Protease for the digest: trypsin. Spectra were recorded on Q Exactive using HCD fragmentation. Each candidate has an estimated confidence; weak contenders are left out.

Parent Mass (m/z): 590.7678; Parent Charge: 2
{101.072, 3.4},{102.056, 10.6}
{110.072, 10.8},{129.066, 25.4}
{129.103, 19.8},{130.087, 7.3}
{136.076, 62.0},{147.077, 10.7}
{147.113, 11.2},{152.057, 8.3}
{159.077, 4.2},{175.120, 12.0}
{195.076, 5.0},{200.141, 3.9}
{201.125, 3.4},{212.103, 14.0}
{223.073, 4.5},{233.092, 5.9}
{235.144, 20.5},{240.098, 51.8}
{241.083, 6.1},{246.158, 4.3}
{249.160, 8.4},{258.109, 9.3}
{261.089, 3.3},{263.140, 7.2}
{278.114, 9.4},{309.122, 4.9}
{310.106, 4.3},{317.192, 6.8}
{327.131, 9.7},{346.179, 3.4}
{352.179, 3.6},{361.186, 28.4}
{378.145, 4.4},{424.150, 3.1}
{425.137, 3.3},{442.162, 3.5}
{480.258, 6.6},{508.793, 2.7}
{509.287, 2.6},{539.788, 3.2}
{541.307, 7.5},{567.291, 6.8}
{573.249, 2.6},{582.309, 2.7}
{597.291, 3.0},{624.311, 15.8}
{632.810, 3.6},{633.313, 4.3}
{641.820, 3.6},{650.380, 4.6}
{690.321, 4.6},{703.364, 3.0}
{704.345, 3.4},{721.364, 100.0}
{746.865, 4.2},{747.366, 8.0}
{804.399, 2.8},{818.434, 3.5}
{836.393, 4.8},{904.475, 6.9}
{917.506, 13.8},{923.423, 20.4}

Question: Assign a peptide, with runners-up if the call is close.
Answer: EQSDPGSYAAR
Certainty: 0.99

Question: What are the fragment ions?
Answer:
101.072,Q immonium
102.056,a1
136.076,Y immonium
175.120,y1
240.098,b2-H2O
241.083,b2-NH3
246.158,y2
258.109,b2
317.192,y3
327.131,b3-H2O
352.179,y7-H2O++
361.186,y7++
442.162,b4-H2O
480.258,y4
567.291,y5
624.311,y6
721.364,y7
836.393,y8
923.423,y9

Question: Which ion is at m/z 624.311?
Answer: Assignment for m/z 624.311: y6, i.e. the last 6 residues (GSYAAR), charge 1+.

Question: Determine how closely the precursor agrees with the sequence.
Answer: The calculated m/z equals 590.7651; accordingly, the error equals +4.6 ppm.

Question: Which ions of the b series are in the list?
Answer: b2.

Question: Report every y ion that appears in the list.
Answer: y1, y2, y3, y4, y5, y6, y7, y8 and y9.